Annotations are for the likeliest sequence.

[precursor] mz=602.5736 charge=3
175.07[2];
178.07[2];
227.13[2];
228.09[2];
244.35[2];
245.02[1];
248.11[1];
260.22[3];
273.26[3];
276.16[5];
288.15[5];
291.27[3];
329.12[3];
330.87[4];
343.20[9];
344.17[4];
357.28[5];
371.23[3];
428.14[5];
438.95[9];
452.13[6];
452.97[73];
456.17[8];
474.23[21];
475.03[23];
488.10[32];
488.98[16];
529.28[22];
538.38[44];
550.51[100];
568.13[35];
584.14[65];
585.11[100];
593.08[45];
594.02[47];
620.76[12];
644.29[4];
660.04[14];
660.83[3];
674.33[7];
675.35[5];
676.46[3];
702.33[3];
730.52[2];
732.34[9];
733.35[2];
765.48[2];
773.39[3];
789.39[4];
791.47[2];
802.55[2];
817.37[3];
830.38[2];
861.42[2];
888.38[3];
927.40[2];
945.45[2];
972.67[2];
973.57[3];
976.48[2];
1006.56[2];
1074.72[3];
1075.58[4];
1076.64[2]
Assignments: no ion series assigned
Sequence: unknown
Observed mass: 1804.699 Da

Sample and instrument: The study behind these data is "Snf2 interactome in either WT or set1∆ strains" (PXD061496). Origin (species): Saccharomyces cerevisiae. Sample conditions: material: Snf2-GFP affinity purification; extract: GFP nanobody pull-down, in-gel trypsin digest. The digest was prepared with trypsin. Data acquired on Orbitrap Fusion. Fragment masses are of low resolution, good to about 0.5 m/z.